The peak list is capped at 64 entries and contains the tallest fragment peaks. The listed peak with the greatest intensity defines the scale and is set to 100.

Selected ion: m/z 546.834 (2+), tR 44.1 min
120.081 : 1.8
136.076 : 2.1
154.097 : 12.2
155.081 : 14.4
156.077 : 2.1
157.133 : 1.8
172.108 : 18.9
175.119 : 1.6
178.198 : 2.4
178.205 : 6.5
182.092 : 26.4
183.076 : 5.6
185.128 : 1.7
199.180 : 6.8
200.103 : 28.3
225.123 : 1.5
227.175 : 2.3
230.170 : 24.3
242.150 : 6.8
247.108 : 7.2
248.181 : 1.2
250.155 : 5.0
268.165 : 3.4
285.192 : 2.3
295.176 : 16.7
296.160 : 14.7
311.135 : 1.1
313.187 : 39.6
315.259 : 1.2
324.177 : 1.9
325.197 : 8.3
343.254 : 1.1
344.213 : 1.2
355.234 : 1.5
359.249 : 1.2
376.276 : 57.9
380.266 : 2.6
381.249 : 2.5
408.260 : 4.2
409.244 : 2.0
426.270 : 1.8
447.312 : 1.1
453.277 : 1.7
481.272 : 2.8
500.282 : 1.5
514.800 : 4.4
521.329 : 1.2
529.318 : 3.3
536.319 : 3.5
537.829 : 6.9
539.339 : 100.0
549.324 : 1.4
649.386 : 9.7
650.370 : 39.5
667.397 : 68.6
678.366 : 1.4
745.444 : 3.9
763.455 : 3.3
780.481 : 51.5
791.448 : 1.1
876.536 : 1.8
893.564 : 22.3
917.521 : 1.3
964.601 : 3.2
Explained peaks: {"376.276": "y1", "539.339": "y2", "667.397": "y3", "780.481": "y4", "893.564": "y5", "964.601": "y6", "200.103": "b2", "313.187": "b3", "426.270": "b4", "359.249": "y1-NH3", "521.329": "y2-H2O", "649.386": "y3-H2O", "650.370": "y3-NH3", "763.455": "y4-NH3", "876.536": "y5-NH3", "182.092": "b2-H2O", "183.076": "b2-NH3", "295.176": "b3-H2O", "296.160": "b3-NH3", "408.260": "b4-H2O", "409.244": "b4-NH3", "536.319": "b5-H2O", "172.108": "a2", "285.192": "a3", "537.829": "precursor-H2O^2+", "157.133": "internal AL-CO", "185.128": "internal AL", "199.180": "internal LL-CO", "227.175": "internal LL", "242.150": "internal LQ", "355.234": "internal LLQ", "136.076": "immonium Y", "230.170": "intact tag"}
Proposed sequence: QALLQYK[TMT6plex]
Reliability: 99%
Theoretical neutral mass: 1091.6542 Da
Share of listed intensity explained: 85%
Bond coverage: 6 of 6
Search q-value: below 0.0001
Source protein: Peptidyl-prolyl cis-trans isomerase FKBP4 (Fkbp4, P30416)
Residues: 288-294

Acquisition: The origin of the sample is Mus musculus. Experimental condition: run type: fraction series; material: liver; genotype: Hlcs floxed; time: 24 h fasted; tmt mix: eGFP-injected control and iCre-injected Hlcs liver knockout; fraction: 14. Proteins were cut into peptides with trypsin. Instrument: Orbitrap Fusion Lumos (fragmentation by HCD).